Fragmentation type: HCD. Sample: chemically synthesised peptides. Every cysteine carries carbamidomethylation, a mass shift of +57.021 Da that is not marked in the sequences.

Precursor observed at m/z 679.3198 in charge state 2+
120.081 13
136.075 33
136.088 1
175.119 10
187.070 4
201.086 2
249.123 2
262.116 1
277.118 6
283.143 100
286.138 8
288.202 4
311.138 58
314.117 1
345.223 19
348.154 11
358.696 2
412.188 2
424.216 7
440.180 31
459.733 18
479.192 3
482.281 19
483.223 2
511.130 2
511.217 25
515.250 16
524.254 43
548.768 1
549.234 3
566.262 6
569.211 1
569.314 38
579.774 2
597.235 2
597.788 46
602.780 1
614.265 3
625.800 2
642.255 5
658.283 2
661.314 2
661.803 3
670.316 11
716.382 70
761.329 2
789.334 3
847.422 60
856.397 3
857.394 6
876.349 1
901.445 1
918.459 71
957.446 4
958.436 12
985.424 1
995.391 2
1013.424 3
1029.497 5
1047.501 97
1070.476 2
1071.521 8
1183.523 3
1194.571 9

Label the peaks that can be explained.
a2 283.143, y9 1047.501, y8 918.459, y6 716.382, y7 847.422, b2 311.138, y10^2+ 597.788, y9^2+ 524.254, y5 569.314, imm(Y) 136.075, b3 440.180, b4 511.217, y4 482.281, y3 345.223, y8^2+ 459.733, y9-H2O^2+ 515.250, imm(F) 120.081, p-H2O^2+ 670.316, internal-FEA 348.154, y1 175.119, y10 1194.571, y7^2+ 424.216, internal-FE 277.118, y9-H2O 1029.497, b5 642.255, y2 288.202, b10 1183.523, b8 1013.424, a5 614.265, internal-FEAM 479.192, internal-EA 201.086, a3 412.188, a4 483.223, internal-FE-CO 249.123, y6^2+ 358.696, b7 876.349, a8 985.424

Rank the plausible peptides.
YFEAMFSHGLR
Match probability: 99%

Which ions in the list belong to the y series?
y1, y2, y3, y4, y5, y6, y7, y8, y9 and y10.

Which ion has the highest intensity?
Identity of m/z 283.143: a2 - the first 2 residues (YF), charge 1+, minus CO.